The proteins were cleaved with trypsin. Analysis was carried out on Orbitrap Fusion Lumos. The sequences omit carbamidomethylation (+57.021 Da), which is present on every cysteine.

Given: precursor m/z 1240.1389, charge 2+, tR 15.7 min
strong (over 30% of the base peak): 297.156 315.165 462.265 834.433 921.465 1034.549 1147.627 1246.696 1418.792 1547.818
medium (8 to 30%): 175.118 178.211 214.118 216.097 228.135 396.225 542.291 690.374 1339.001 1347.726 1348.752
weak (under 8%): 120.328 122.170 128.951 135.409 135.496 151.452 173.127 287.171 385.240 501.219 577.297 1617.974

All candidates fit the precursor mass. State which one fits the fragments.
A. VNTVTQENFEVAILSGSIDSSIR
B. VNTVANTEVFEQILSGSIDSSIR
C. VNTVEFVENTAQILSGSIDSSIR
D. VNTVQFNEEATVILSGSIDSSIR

Choice D, VNTVQFNEEATVILSGSIDSSIR. The b and y ions that match come to 10 for A, 10 for B, 10 for C and 15 for D.

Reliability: very strong
Ions assigned: 175.118 [y1]; 214.118 [b2]; 216.097 [int(NT)]; 228.135 [int(VQ)]; 287.171 [a3]; 297.156 [b3-H2O]; 315.165 [b3]; 385.240 [int(ATVI)]; 396.225 [b4-H2O]; 462.265 [y4]; 542.291 [b5]; 577.297 [y5]; 690.374 [y6]; 834.433 [y8]; 921.465 [y9]; 1034.549 [y10]; 1147.627 [y11]; 1246.696 [y12]; 1347.726 [y13]; 1418.792 [y14]; 1547.818 [y15]